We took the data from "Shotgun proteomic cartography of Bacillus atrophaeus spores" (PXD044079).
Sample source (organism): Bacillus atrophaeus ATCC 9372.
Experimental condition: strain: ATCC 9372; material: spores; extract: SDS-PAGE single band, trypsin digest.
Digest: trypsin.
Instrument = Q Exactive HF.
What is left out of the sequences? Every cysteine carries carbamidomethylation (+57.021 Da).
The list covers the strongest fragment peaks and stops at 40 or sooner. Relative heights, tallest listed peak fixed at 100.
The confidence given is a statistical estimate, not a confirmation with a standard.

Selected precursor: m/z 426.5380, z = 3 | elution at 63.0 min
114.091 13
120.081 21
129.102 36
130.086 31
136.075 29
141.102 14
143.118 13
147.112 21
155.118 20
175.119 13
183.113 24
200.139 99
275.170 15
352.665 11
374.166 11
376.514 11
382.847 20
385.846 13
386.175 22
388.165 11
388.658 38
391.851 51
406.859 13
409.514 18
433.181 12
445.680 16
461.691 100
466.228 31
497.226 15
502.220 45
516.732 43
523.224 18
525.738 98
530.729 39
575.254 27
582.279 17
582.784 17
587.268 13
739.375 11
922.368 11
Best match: NIGIMAHIDAGK with a calcium ion in place of two protons (+37.947 Da); the site is not settled
Probability: 40%
Other candidates: nothing close
Fragment matches: {"a2": 200.139, "y10++": 525.738, "b9++": 502.220, "y10-H2O++": 516.732, "y1-H2O": 129.102, "y1-NH3": 130.086, "y1": 147.112, "y11++ isotope": 582.784, "y11++": 582.279, "y9++": 497.226, "y3": 275.170}